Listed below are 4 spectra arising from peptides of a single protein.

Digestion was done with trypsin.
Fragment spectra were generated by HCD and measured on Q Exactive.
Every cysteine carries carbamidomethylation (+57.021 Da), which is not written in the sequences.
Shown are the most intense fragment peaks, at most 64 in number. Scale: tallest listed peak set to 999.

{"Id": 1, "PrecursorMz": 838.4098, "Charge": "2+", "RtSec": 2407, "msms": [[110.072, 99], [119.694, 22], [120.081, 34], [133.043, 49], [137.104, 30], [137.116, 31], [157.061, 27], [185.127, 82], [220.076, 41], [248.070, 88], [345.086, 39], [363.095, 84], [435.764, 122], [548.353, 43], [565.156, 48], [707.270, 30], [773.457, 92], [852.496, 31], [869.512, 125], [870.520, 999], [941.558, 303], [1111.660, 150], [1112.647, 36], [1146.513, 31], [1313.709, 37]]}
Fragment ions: y7 870.520, y8 941.558, y10 1111.660, y7++ 435.764, imm. H 110.072, y6 773.457, b2 248.070, b3 363.095, y1 185.127, a1 133.043, b5 565.156, y4 548.353, a2 220.076, b3-H2O 345.086, y12 1313.709
Match: CSDSDGLAPPQHLIR[Label:13C(6)15N(4)]
ID confidence: near certain, 99%

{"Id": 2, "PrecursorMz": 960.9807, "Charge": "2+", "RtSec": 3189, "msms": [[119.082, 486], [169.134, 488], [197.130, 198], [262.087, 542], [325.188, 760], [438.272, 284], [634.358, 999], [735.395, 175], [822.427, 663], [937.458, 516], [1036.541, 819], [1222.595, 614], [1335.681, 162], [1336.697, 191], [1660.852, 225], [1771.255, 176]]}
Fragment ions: y6 634.358, y10 1036.541, y3-H2O 325.188, y8 822.427, y11 1222.595, b2 262.087, y9 937.458, internal PVQL 438.272, y7 735.395, y12 1335.681
Match: TCPVQLWVDSTPPPGTR[Label:13C(6)15N(4)]
ID confidence: near certain, 99%

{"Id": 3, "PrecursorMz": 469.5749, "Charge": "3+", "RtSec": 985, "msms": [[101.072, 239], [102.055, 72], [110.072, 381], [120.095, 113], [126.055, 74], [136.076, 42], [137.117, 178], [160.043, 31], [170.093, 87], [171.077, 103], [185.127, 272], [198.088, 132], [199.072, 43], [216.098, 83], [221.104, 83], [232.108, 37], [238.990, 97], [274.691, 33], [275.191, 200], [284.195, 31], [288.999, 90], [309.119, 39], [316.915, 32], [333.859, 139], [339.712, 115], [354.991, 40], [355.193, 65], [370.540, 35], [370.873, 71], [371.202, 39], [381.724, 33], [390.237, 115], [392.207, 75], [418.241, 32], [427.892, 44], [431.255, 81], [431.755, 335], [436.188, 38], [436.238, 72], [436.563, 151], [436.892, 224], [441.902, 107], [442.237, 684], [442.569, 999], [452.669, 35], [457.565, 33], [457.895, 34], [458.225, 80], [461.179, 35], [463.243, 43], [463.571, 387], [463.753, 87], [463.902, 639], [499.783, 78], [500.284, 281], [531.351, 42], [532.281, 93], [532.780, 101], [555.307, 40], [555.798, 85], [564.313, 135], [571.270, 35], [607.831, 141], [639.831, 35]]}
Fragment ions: precursor-NH3+++ 463.902, precursor-H2O+++ 463.571, imm. H 110.072, y7-CH4SO++ 431.755, y8-CH4SO++ 500.284, y1 185.127, a1 101.072, y4++ 275.191, y10-CH4SO++ 607.831, b2-H2O 198.088, y6++ 390.237, y5++ 339.712, y8++ 13C 532.780, y8++ 532.281, y7++ 463.753, b2 216.098, imm. E 102.055, y8+++ 355.193, b2-NH3 199.072, b4-H2O++ 232.108, y10++ 639.831, y6-NH3++ 381.724
Match: QSQHM[Oxidation]TEVVR[Label:13C(6)15N(4)]R[Label:13C(6)15N(4)]
ID confidence: near certain, 99%

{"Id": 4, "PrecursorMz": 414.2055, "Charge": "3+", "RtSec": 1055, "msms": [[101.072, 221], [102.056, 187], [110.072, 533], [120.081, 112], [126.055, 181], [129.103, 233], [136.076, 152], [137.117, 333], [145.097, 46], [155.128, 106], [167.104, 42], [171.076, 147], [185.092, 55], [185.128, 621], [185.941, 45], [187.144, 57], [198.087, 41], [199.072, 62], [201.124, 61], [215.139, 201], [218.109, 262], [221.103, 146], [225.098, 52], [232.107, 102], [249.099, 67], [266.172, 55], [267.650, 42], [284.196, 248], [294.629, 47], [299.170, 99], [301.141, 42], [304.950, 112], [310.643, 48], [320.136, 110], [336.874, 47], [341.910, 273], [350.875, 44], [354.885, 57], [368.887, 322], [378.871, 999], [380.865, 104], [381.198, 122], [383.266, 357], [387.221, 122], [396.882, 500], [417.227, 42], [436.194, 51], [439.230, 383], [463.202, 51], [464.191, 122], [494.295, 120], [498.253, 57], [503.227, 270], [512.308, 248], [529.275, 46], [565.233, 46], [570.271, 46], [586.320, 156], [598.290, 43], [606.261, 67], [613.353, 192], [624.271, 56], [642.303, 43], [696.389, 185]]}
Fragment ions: y1 185.128, imm. H 110.072, y3 383.266, y2 284.196, y4 512.308, a1 101.072, y5 613.353, imm. E 102.056, y6-CH4SO 696.389, b4-NH3 464.191, y4-H2O 494.295, b4-H2O++ 232.107, b2-NH3 199.072, b4-H2O 463.202, b2-H2O 198.087
Match: QSQHM[Oxidation]TEVVR[Label:13C(6)15N(4)]
ID confidence: near certain, 99%

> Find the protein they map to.
Cellular tumor antigen p53 (TP53, P04637, Homo sapiens).

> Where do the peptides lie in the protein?
TCPVQLWVDSTPPPGTR (140-156), QSQHMTEVVR (165-174), QSQHMTEVVRR (165-175), CSDSDGLAPPQHLIR (182-196).

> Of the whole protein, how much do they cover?
Coverage = 43/393 residues = 11%.